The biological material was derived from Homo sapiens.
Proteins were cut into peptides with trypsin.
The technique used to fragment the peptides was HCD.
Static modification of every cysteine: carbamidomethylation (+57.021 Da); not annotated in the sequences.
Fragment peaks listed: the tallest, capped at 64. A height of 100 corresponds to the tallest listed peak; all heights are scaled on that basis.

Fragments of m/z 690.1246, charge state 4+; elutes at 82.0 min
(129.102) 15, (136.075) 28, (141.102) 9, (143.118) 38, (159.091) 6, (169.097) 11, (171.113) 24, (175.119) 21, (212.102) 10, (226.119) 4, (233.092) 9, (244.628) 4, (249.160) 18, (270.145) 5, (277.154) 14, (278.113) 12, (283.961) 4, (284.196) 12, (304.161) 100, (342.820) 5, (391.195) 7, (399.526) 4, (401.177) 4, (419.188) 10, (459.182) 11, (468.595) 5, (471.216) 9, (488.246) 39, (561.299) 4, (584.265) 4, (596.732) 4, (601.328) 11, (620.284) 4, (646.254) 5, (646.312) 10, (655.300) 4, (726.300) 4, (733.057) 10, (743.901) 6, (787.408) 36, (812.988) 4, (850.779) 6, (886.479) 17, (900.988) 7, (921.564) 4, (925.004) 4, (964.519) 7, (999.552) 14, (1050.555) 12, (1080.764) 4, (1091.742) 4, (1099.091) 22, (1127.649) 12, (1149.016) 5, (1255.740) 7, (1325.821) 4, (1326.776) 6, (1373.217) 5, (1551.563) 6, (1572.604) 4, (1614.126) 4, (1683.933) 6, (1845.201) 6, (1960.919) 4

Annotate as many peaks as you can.
y_1 175.119, y_2 304.161, y_3 391.195, y_4 488.246, y_4^2+ 244.628, y_5 601.328, y_6 787.408, y_7 886.479, y_8 999.552, y_9 1127.649, y_10 1255.740, y_11 1326.776, y_16^2+ 964.519, y_18^2+ 1050.555, y_19^2+ 1099.091, y_19^3+ 733.057, b_2 171.113, b_3 284.196, b_5 561.299, y_4-NH3 471.216, a_2 143.118, int PA-CO 141.102, int PA 169.097, int NP 212.102, int IY-CO 249.160, int PAT 270.145, int IY 277.154, int YN 278.113, int PATQAD 584.265, immonium Y 136.075, immonium W 159.091

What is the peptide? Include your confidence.
- AVIYNPATQADWTAKKLVWIPSER, confident

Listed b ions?
b2, b3 and b5.

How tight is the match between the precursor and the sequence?
Referenced to the computed m/z of 690.1235, the error is +1.6 ppm.

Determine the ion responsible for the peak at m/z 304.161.
The ion y_2 gives the peak at m/z 304.161; it corresponds to the last 2 residues (ER), charge 1+.